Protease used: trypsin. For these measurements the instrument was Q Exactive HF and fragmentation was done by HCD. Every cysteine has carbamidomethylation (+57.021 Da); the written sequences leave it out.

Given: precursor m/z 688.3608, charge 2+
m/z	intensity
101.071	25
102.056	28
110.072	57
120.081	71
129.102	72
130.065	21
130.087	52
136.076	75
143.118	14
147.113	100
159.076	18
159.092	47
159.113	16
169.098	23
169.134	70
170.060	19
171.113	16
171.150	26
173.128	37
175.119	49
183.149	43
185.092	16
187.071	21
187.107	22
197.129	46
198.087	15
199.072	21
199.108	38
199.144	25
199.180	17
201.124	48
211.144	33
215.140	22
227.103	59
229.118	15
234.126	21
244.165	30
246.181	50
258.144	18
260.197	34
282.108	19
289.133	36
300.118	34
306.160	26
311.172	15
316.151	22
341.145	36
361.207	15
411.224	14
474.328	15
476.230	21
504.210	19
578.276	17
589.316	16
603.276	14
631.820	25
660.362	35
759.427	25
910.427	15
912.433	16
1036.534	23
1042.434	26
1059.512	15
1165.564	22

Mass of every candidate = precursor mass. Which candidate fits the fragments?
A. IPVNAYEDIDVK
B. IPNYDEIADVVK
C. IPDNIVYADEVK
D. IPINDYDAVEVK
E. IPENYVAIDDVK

Candidate E: IPENYVAIDDVK.

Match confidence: 0.99
Peak identities: 102.06 -> E immonium, 129.10 -> y1-H2O, 130.09 -> y1-NH3, 136.08 -> Y immonium, 147.11 -> y1, 183.15 -> a2, 211.14 -> b2, 246.18 -> y2, 341.15 -> PEN internal, 361.21 -> y3, 476.23 -> y4, 504.21 -> PENY internal, 589.32 -> y5, 603.28 -> PENYV internal, 631.82 -> y11 2+, 660.36 -> y6, 759.43 -> y7, 1036.53 -> y9, 1165.56 -> y10